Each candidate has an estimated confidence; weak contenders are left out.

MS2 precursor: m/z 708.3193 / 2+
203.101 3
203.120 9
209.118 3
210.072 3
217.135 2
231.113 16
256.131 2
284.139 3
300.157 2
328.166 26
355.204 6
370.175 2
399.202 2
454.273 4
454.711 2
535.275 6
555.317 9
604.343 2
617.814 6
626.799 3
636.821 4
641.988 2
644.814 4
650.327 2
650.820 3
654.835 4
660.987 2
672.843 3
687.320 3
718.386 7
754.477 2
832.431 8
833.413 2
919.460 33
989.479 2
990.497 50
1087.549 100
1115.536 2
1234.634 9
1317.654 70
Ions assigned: 355.204: y3 | 454.273: y4 | 555.317: y5 | 718.386: y6 | 832.431: y7 | 919.460: y8 | 990.497: y9 | 1087.549: y10 | 617.814: y11++ | 535.275: y10-H2O++ | 231.113: b2-H3PO4 | 328.166: b3-H3PO4 | 399.202: b4-H3PO4 | 256.131: internal PAS | 370.175: internal PASN
Rank 1: T(ph)FPASNYTVSSR(+6) (secure, 99%)
PTMs: phosphorylation on T1 and a heavy SILAC label on R12
Error: +1.1 ppm
Explained intensity: 66%
Protein: Serine/threonine-protein kinase LATS1 (LATS1, O95835)
Residues: 17-28

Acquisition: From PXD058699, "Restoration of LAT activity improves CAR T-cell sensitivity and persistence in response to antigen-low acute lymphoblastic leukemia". The analysed material came from Homo sapiens. The protease here was trypsin. MS/MS acquired on Q Exactive HF-X. The peak lists were processed by MaxQuant, which moves fragments of known charge to their 1+ m/z.